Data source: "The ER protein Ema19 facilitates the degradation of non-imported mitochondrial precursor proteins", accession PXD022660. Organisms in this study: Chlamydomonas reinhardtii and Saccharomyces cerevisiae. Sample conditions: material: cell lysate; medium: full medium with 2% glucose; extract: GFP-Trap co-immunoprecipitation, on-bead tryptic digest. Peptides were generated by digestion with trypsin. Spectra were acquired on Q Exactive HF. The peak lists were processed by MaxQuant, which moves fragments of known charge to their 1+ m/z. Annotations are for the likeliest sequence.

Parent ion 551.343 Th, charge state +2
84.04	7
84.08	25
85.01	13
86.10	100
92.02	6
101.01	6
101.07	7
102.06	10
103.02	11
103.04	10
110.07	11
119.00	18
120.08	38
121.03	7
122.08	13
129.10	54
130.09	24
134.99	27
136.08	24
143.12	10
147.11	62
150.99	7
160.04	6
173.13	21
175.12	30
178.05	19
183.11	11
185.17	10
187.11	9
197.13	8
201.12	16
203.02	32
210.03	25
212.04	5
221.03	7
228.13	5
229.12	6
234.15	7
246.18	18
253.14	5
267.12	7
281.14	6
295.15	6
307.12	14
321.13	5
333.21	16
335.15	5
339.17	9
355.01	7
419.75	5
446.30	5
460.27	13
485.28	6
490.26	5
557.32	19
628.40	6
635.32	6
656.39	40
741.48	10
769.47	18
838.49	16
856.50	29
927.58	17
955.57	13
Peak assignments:
mz,ion
147.11,y(1)
246.18,y(2)
333.21,y(3)
446.30,y(4)
460.27,b(4)
557.32,b(5)
656.39,b(6)
769.47,b(7)
856.50,b(8)
955.57,b(9)
129.10,y(1)-H2O
130.09,y(1)-NH3
838.49,b(8)-H2O
419.75,b(8)-H2O 2+
741.48,a(7)
927.58,a(9)
173.13,internal LS-CO
183.11,internal LS-H2O
187.11,internal SV
197.13,internal PV
201.12,internal LS
84.08,immonium K-NH3
86.10,immonium L/I
120.08,immonium F
Suggested sequence: RVGFPVLSVK
ID confidence: 99%
PTMs: none | Intensity explained: 58% | Bond coverage: 6 of 9 | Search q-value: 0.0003 | Protein: Alanine/arginine aminopeptidase (AAP1, P37898) | Protein positions: 448-457 | Observed mass: 1100.671 Da | Residues the ladder does not order: R1-F4